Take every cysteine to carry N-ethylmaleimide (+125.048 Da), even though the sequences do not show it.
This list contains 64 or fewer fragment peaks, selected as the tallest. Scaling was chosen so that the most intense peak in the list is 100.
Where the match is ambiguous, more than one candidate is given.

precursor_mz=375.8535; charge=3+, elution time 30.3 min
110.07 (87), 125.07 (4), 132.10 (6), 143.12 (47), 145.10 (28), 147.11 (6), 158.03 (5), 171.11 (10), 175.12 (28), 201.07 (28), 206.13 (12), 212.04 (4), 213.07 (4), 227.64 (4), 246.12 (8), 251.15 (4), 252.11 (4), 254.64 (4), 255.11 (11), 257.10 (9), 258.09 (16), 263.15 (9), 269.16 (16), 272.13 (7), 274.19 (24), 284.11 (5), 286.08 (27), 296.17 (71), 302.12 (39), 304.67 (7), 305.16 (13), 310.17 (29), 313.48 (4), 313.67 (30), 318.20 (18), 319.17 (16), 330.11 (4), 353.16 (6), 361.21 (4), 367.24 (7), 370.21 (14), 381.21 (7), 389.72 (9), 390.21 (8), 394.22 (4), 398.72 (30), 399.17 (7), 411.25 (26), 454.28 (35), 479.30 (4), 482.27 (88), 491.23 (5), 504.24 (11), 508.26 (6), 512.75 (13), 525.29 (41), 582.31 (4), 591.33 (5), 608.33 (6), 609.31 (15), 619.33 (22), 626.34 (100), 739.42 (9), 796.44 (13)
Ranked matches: {"TCGLTNHVR": "very strong, 99%"}
PTMs: only the fixed ones
Calculated mass: 1124.5397 Da
Error: -0.9 ppm
Intensity explained: 60%
Backbone bonds with an ion: 8 of 8
Neutral mass: 1124.539 Da
Residues the ladder does not order: none
Fragment annotation:
- H immonium, 110.07
- GL-CO internal, 143.12
- GL internal, 171.11
- y1, 175.12
- y3^2, 206.13
- NH internal, 252.11
- y4-NH3^2, 254.64
- CG-CO internal, 258.09
- y4^2, 263.15
- y2, 274.19
- CG internal, 286.08
- a2, 302.12
- y5-H2O^2, 304.67
- y5-NH3^2, 305.16
- y5^2, 313.67
- b2, 330.11
- TNH internal, 353.16
- y6-H2O^2, 361.21
- y6^2, 370.21
- y7-H2O^2, 389.72
- y7-NH3^2, 390.21
- y3-NH3, 394.22
- y7^2, 398.72
- CGL internal, 399.17
- y3, 411.25
- y8-NH3^2, 504.24
- y4-NH3, 508.26
- y8^2, 512.75
- y4, 525.29
- y5-H2O, 608.33
- y5-NH3, 609.31
- y5, 626.34
- y6, 739.42
- y7, 796.44

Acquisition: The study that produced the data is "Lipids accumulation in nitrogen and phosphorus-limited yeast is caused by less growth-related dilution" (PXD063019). Species listed for the study: Yarrowia lipolytica and Rhodotorula toruloides. Experimental condition: strain: IFO0880; material: cells; method: label-free data-dependent acquisition, Orbitrap Fusion Lumos. Peptides were generated by digestion with trypsin. Peptide fragmentation: HCD.